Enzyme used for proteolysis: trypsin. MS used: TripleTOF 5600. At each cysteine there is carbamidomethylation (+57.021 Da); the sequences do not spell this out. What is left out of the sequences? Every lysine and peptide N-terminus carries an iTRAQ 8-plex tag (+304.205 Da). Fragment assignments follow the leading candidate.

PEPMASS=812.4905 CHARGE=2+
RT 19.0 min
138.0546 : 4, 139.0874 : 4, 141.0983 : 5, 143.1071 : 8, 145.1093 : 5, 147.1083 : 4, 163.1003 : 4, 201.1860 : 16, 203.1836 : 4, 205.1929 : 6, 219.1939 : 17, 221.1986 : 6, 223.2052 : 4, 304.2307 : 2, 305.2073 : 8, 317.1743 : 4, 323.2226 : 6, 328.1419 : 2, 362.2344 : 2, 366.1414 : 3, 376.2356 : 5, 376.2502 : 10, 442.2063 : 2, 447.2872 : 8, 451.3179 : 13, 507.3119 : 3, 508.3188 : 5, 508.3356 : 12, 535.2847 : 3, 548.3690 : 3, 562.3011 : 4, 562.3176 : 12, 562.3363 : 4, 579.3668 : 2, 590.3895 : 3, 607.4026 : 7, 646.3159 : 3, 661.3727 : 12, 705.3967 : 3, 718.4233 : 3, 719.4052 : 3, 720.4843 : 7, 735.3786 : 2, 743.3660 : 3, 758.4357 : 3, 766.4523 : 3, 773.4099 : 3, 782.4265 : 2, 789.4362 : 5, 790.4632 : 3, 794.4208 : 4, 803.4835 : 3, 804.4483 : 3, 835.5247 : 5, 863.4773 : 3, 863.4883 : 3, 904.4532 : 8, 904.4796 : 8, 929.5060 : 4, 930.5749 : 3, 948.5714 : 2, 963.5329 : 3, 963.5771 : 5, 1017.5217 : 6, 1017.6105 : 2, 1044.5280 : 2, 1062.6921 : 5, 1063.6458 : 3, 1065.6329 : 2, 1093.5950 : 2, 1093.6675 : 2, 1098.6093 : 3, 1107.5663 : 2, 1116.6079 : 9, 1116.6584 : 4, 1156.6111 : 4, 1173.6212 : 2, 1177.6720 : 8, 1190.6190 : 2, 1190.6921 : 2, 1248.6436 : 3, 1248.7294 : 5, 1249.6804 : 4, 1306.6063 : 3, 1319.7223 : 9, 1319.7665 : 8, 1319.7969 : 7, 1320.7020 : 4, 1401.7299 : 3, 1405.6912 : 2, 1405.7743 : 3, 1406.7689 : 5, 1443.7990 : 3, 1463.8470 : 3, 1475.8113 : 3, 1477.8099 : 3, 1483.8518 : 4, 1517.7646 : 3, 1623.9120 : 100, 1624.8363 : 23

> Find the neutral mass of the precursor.
First m/z − 1.00728, then × 2: 1622.966 Da.

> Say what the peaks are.
451.3179 (y1 +K), 508.3356 (y2 +G), 607.4026 (y3 +V), 720.4843 (y4 +L), 835.5247 (y5 +D), 963.5771 (y7 +GA), 1177.6720 (y9 +DV), 1248.7294 (y10 +A), 376.2502 (b1 +A), 447.2872 (b2 +A), 562.3176 (b3 +D), 661.3727 (b4 +V), 789.4362 (b6 +GA), 904.4796 (b7 +D), 1116.6079 (b9 +LV), 1173.6212 (b10 +G), 590.3895 (y3-NH3), 1098.6093 (b9-H2O), 803.4835 (prec-H2O 2+)

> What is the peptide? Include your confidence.
1. AADVGADLVGK (near certain)

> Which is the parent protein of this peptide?
H(+)-exporting diphosphatase (Ahy_B04g068923, A0A444ZB15), residues 370 to 380 (not unique: other genes encoding it, 9).

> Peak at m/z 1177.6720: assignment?
m/z 1177.6720 corresponds to y9, i.e. the last 9 residues (DVGADLVGK), charge 1+.